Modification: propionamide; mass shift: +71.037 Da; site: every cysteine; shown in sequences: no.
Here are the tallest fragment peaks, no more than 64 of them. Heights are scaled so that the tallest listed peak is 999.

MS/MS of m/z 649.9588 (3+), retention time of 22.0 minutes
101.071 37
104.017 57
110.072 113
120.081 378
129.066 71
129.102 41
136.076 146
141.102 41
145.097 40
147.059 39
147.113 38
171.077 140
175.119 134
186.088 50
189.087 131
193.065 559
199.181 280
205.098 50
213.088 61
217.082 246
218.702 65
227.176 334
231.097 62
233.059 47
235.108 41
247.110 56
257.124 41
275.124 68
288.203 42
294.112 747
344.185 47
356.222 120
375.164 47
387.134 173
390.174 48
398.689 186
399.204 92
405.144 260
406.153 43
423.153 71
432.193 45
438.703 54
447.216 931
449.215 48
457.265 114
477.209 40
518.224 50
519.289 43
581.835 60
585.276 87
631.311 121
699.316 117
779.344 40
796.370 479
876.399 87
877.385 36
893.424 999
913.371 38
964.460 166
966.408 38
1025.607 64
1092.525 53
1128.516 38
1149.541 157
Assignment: TDFGSAGYGGAAPPNGESHR - 99%
Monoisotopic mass: 1946.8507 Da
Cleavages seen: 10 of 19
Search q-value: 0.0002
Precursor neutral mass: 1946.855 Da
Order not shown by the fragments: T1-D2, F3-Y8, G16-H19
Peak labels:
893.42	y8
447.22	y8 2+
796.37	y7
120.08	imm F
217.08	b2
398.69	y7 2+
964.46	y9
1149.54	y12
136.08	imm Y
175.12	y1
189.09	a2
699.32	y6
110.07	imm H
585.28	y5
876.40	y8-NH3
129.07	internal-AG
438.70	y8-NH3 2+
1092.53	y11
186.09	internal-GGA
205.10	internal-FG
390.17	y7-NH3 2+
257.12	internal-GGAA
779.34	y7-NH3
913.37	b10
101.07	internal-AG-CO

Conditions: The digest was prepared with trypsin. MS/MS acquired on Q Exactive.